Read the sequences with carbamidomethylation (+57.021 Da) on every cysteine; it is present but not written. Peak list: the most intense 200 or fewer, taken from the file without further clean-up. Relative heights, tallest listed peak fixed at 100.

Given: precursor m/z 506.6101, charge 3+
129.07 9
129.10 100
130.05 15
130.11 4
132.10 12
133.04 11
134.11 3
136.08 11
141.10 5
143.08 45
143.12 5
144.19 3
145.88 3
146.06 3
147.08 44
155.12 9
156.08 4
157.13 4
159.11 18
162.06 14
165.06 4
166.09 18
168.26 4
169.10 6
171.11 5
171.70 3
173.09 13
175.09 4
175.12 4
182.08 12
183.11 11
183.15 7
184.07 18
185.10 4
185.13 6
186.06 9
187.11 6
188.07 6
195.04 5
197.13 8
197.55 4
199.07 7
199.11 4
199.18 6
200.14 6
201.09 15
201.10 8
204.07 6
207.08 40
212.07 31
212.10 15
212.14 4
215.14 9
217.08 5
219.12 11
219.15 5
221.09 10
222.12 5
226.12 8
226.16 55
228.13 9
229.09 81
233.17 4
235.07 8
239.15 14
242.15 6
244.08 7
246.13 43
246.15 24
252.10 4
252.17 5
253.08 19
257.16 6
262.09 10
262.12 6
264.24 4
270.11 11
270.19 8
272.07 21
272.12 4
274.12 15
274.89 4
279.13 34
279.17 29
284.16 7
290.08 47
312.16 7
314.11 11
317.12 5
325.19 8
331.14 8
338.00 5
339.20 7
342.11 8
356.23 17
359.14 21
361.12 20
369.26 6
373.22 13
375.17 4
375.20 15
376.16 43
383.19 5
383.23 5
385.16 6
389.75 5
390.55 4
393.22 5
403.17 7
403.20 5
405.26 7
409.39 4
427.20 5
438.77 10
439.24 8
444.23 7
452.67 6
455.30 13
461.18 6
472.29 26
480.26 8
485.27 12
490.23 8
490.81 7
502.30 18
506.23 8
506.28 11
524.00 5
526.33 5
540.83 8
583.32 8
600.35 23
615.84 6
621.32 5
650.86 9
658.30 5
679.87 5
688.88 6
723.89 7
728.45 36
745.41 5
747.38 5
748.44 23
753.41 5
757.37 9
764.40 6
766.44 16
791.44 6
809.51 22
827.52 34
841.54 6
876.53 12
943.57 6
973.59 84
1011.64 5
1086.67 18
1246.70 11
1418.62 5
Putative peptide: AAECLPKFVQKVQ
How sure: 99%
PTMs: only the fixed ones | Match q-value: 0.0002 | Termini: one end was not made by the enzyme
Ion assignments: 147.08 y(1)+, 246.15 y(2)+, 502.30 y(4)+, 748.44 y(6)+, 876.53 y(7)+, 438.77 y(7)++, 973.59 y(8)+, 1086.67 y(9)+, 1246.70 y(10)+, 723.89 y(12)++, 143.08 b(2)+, 272.12 b(3)+, 129.07 y(1)-H2O+, 130.05 y(1)-NH3+, 228.13 y(2)-H2O+, 356.23 y(3)-H2O+, 485.27 y(4)-NH3+, 679.87 y(11)-NH3++, 133.04 imm(C(cam))

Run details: Origin (species): Caenorhabditis elegans. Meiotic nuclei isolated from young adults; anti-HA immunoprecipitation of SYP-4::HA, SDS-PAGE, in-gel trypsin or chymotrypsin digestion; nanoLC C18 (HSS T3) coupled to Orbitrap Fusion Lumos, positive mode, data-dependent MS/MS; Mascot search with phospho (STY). The sample: strain: syp-4::ha(ie29); gfp::cosa-1(meIs8); genotype: HA-tagged SYP-4, GFP-tagged COSA-1; material: meiotic nuclei from germline; time: young adult (48 hours after L1); medium: peptone-enriched nematode growth medium with E. coli OP50; treatment: bait: anti-HA antibody (SYP-4::HA); extract: anti-HA immunoprecipitation, in-gel digestion. The peptides result from digestion with chymotrypsin.